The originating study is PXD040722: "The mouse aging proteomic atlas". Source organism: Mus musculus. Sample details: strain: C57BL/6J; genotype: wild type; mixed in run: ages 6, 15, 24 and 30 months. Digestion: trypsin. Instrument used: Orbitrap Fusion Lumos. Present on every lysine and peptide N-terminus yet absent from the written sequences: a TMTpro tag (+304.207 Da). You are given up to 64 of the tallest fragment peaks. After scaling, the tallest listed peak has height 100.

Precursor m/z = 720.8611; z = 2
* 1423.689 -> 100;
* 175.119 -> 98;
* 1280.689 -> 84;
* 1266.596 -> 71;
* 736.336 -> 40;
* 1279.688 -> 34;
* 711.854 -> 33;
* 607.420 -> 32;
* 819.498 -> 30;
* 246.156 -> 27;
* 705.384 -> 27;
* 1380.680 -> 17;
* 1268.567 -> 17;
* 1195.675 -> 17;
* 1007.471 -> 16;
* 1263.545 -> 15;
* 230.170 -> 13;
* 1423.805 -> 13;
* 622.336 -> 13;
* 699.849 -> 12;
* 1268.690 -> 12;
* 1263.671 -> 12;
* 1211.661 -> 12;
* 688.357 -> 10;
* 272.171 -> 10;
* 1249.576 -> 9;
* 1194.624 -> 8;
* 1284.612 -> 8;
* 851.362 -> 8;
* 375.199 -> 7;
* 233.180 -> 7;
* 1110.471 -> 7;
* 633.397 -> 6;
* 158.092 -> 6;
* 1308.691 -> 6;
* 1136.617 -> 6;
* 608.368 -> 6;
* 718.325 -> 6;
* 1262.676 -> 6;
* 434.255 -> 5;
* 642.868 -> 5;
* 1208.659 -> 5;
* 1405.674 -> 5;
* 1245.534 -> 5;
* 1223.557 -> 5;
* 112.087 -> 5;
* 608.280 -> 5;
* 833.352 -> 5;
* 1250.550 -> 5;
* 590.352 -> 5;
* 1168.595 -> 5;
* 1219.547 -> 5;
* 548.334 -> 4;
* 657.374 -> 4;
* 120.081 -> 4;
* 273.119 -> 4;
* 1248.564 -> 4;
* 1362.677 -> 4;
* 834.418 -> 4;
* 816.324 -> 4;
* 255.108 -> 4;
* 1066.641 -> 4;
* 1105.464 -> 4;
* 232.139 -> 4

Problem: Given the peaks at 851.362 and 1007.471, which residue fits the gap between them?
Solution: The gap amounts to 156.109; the matching residue is arginine (R) at residue mass 156.101.

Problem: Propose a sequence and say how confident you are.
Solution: ERDQGGFGDR, 0.99

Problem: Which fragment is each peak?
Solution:
immonium R-NH3: 112.087
immonium F: 120.081
y1-NH3: 158.092
y1: 175.119
y2-NH3: 273.119
b1: 434.255
b2: 590.352
y6: 608.280
b3-NH3: 688.357
b3: 705.384
prec-H2O²⁺: 711.854
y7-H2O: 718.325
y7: 736.336
y8-H2O: 833.352
y8: 851.362
y9: 1007.471
b9-NH3: 1249.576
b9: 1266.596

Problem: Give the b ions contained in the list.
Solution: b1, b2, b3 and b9.

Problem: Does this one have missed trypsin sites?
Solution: 1, C-terminal to R2.